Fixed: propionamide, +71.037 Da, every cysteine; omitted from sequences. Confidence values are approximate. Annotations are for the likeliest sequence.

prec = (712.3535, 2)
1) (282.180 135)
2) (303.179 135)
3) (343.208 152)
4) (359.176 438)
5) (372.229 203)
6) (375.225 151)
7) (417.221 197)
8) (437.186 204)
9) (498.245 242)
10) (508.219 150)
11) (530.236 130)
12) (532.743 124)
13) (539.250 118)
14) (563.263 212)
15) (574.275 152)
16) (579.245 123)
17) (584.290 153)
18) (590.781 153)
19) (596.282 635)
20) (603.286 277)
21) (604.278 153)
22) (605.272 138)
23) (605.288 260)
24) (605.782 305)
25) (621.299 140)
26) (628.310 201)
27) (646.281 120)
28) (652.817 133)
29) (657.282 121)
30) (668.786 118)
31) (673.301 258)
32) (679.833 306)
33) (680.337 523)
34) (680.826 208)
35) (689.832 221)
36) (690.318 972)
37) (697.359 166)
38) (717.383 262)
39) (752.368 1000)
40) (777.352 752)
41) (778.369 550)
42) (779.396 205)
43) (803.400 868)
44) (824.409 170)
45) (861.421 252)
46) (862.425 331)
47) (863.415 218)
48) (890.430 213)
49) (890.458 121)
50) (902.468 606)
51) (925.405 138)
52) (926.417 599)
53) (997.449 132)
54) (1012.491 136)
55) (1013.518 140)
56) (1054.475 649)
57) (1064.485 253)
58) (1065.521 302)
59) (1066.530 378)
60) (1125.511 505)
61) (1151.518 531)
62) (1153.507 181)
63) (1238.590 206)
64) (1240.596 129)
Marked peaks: 303.179 y2 +QR | 603.286 y5 +GQD | 690.318 y6 +S | 803.400 y7 +I | 902.468 y8 +V | 1065.521 y9 +Y | 359.176 b3 +ALC | 621.299 b5 +YV | 673.301 y6-NH3 | 437.186 internal CYV | 1066.530 y9 iso1
Proposed peptide: ALCYVISGQDQR 99%
Modified residues: only the fixed ones
Molecular formula: C60H98N18O20S
Calculated monoisotopic mass: 1422.6925 Da
Precursor error: -0.1 ppm
Intensity explained: 25%
Organism: Homo sapiens
Measured neutral mass: 1422.692 Da
Order taken from the database: A1-C3, G8-D10, Q11-R12

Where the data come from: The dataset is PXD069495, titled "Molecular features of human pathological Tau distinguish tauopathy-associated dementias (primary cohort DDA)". The sample is from Homo sapiens. Sample conditions: material: cerebral cortex; clinical group: chronic traumatic encephalopathy; extract: sarkosyl-insoluble fraction. Protease used: trypsin. The instrument used was timsTOF Pro.